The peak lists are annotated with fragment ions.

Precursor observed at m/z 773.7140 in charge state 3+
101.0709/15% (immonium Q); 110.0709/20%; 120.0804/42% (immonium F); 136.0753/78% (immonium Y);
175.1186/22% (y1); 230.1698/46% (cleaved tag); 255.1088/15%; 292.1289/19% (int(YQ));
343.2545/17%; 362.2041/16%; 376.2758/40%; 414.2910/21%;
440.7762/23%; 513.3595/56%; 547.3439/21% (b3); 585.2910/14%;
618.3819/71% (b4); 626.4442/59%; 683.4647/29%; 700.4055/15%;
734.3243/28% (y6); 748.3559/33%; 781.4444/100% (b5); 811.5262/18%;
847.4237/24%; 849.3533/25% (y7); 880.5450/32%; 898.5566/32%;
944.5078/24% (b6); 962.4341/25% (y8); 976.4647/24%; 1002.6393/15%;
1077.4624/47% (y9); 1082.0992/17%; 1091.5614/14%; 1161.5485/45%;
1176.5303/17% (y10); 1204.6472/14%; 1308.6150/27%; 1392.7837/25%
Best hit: [+229.1629]-GFLAYYQAVDLDEC[+57.0215]AAQR
Estimated probability: 0.99
Modified residues: a TMT 6/10/11-plex tag on the N-terminus and carbamidomethylation on C14
Mass error: -0.1 ppm
Explained intensity: 47%

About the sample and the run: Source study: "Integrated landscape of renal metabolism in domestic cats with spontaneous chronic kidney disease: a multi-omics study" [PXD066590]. The sample is from Felis catus. The sample: material: kidney medulla. Digestion of the proteins employed trypsin. Instrument used: Orbitrap Fusion Lumos.